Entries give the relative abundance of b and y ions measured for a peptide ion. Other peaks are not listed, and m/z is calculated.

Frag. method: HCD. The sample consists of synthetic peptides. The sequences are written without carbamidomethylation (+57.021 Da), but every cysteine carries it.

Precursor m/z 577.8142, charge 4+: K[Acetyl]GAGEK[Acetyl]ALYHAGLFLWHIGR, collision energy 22
228.134	36	b2
232.140	7	y2
241.645	29	y4²⁺
299.171	47	b3
328.174	7	b6²⁺
334.685	15	y5²⁺
345.224	30	y3
363.693	5	b7²⁺
391.227	5	y6²⁺
436.244	16	y11³⁺
482.283	55	y4
485.235	6	b5
490.598	7	y12³⁺
528.293	14	y13³⁺
549.814	18	y9²⁺
551.972	7	y14³⁺
570.296	24	b10²⁺
585.333	29	y10²⁺
605.814	6	b11²⁺
608.674	22	y15³⁺
634.325	6	b12²⁺
651.688	5	y16³⁺
653.862	40	y11²⁺
655.341	37	b6
668.363	31	y5
670.695	95	y17³⁺
690.867	22	b13²⁺
694.374	100	y18³⁺
713.381	72	y19³⁺
726.378	17	b7
735.394	37	y12²⁺
764.401	43	b14²⁺
791.936	13	y13²⁺
820.943	40	b15²⁺
827.454	11	y14²⁺
839.462	13	b8
912.507	6	y15²⁺
913.983	13	b16²⁺

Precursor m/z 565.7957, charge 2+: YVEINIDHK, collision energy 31
147.113	3	y1
263.139	45	b2
284.172	27	y2
392.182	21	b3
399.199	11	y3
434.730	6	y7²⁺
484.264	8	y8²⁺
512.283	4	y4
619.309	2	b5
626.326	23	y5
739.410	31	y6
868.452	100	y7
967.521	12	y8

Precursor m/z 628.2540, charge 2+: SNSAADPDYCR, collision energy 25
175.119	2	y1
202.082	27	b2
289.114	15	b3
335.150	4	y2
355.650	4	y5²⁺
360.151	8	b4
431.188	8	b5
498.213	7	y3
527.717	5	y9²⁺
546.215	11	b6
613.240	2	y4
710.293	100	y5
825.320	44	y6
896.357	47	y7
967.394	21	y8
1054.426	27	y9

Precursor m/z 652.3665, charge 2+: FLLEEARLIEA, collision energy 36
219.098	3	y2
261.160	51	b2
374.244	4	b3
430.237	3	b7²⁺
503.286	1	b4
601.367	9	y5
672.404	36	y6
801.446	40	y7
859.467	18	b7
930.489	63	y8
972.551	17	b8
1043.573	100	y9
1085.635	5	b9
1156.657	9	y10
1214.678	1	b10

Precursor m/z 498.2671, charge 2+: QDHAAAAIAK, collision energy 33
147.113	100	y1
218.150	99	y2
244.093	7	b2
331.234	17	y3
376.724	64	y8²⁺
381.152	14	b3
402.271	8	y4
434.238	16	y9²⁺
452.189	6	b4
473.308	13	y5
523.226	12	b5
544.345	38	y6
594.263	25	b6
665.300	70	b7
752.441	31	y8
778.384	19	b8
849.421	14	b9
867.468	8	y9